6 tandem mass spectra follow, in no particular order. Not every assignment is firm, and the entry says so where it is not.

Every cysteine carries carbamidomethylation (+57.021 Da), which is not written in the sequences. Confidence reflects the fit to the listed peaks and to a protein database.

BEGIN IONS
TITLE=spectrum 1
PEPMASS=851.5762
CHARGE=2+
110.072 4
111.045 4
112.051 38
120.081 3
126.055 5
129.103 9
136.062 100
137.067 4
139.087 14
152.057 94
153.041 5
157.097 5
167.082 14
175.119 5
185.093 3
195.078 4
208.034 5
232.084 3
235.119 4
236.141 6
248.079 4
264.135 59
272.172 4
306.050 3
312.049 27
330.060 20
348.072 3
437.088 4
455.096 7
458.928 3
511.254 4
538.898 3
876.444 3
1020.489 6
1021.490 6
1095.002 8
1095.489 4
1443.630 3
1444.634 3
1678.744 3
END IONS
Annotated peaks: -
Shortlist: no peptide assigned

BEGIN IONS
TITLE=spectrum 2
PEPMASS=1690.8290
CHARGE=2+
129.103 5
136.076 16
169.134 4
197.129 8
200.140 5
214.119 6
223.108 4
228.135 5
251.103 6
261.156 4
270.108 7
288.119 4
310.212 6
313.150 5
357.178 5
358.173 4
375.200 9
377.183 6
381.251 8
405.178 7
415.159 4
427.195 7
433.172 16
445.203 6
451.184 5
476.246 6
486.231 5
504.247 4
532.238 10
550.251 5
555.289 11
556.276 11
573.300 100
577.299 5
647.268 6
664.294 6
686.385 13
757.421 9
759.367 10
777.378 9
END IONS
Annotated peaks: -
Shortlist: not identified

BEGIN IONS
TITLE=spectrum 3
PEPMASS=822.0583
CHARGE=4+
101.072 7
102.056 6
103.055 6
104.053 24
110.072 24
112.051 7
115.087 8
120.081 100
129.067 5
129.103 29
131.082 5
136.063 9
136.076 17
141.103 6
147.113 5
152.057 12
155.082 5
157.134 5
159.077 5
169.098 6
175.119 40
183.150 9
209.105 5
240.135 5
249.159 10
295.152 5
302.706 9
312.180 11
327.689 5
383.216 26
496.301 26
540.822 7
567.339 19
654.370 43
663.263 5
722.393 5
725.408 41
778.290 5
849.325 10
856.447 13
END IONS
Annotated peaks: -
Shortlist: none found

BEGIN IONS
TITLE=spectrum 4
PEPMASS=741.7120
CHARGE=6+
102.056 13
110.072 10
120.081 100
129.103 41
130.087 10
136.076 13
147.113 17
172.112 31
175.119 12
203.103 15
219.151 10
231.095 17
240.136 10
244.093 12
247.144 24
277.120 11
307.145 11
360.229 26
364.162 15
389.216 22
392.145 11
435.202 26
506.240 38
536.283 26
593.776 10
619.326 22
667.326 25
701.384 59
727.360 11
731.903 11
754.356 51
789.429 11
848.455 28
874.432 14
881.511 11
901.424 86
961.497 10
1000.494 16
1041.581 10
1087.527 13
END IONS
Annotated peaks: -
Shortlist: not identified

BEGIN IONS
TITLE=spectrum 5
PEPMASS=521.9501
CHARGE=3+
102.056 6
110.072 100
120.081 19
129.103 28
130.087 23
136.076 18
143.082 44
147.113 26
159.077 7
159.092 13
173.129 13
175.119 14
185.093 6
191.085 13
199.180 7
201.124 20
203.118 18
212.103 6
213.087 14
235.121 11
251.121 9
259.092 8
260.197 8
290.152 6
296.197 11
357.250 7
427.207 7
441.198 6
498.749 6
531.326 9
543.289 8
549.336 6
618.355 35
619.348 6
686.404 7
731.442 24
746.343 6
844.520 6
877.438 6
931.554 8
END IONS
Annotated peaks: 147.11 y1 +K, 260.20 y2 +L, 549.34 y5 +FAA, 686.40 y6 +H, 235.12 b2 +HP, 877.44 b8, 129.10 y1-H2O, 130.09 y1-NH3, 746.34 b7-H2O, 498.75 b9-H2O²⁺, 290.15 internal-FAA, 427.21 internal-HFAA, 441.20 internal-PDID, 110.07 H immonium, 120.08 F immonium
Shortlist:
#1 HPDIDSVIHFAALK with an M+1 precursor (confidence 85%)
Molecular formula: C72H111N19O20; Cleavages seen: 5 of 13

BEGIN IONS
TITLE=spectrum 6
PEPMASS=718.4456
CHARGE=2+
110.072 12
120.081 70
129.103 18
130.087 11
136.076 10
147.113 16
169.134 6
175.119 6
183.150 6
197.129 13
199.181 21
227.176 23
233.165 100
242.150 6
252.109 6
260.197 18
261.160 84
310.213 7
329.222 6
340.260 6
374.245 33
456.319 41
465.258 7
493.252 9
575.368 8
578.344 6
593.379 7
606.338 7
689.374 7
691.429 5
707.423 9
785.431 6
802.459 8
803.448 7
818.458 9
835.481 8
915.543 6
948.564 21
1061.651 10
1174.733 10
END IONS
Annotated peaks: -
Shortlist: no confident match

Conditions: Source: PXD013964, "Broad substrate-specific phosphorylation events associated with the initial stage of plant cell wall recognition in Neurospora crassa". Origin (species): Neurospora crassa. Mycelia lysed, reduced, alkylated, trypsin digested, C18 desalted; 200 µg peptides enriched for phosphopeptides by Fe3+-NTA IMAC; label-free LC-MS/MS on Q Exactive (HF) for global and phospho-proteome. Protease for the digest: trypsin.